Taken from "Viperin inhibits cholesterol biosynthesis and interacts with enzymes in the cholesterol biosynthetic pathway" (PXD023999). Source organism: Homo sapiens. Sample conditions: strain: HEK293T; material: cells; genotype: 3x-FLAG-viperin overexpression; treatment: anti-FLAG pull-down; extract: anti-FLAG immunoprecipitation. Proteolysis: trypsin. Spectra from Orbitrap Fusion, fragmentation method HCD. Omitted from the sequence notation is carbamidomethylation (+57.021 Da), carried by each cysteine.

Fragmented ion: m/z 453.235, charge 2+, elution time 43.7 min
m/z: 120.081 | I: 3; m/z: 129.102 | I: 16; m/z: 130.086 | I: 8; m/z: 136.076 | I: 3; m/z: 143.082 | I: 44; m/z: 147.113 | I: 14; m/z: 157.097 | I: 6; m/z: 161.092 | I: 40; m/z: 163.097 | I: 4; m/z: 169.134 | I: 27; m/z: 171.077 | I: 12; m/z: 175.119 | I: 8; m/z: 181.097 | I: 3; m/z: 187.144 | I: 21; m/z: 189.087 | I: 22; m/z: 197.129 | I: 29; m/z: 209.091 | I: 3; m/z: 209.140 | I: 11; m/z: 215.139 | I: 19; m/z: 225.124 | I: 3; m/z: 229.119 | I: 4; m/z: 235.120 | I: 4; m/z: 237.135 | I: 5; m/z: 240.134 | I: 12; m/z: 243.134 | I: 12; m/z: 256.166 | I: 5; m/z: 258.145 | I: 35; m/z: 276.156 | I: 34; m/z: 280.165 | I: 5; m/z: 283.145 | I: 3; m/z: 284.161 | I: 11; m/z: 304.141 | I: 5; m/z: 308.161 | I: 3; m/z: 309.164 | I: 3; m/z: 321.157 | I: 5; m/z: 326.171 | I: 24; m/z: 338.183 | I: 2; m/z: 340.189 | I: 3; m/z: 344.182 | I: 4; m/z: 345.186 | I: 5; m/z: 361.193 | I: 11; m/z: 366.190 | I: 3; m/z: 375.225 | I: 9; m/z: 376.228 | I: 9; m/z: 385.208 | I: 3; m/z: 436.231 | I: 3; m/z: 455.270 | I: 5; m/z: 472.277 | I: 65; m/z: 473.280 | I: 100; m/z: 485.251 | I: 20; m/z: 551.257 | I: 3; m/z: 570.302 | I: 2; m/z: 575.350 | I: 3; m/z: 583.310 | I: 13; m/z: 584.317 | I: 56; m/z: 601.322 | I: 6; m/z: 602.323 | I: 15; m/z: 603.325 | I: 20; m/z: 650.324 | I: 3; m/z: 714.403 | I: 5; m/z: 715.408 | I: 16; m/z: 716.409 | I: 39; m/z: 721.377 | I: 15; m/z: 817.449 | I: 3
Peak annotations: {"imm(F)": 120.08, "imm(Y)": 136.08, "a2": 157.10, "y1": 175.12, "b3-H2O": 304.14, "y2-NH3": 321.16, "y2": 338.18, "y5^2": 361.19, "y3": 485.25, "y4": 584.32, "y5": 721.38}
Possible sequences:
#1 SPHVFYR, probability 0.90
Matched intensity: 15%; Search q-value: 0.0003; Protein match: Ubiquitin carboxyl-terminal hydrolase 9X (USP9X, Q93008); Protein positions: 593-599; Protein's organism: Homo sapiens; Observed mass: 904.455 Da; Stretches of unproven order: S1-P2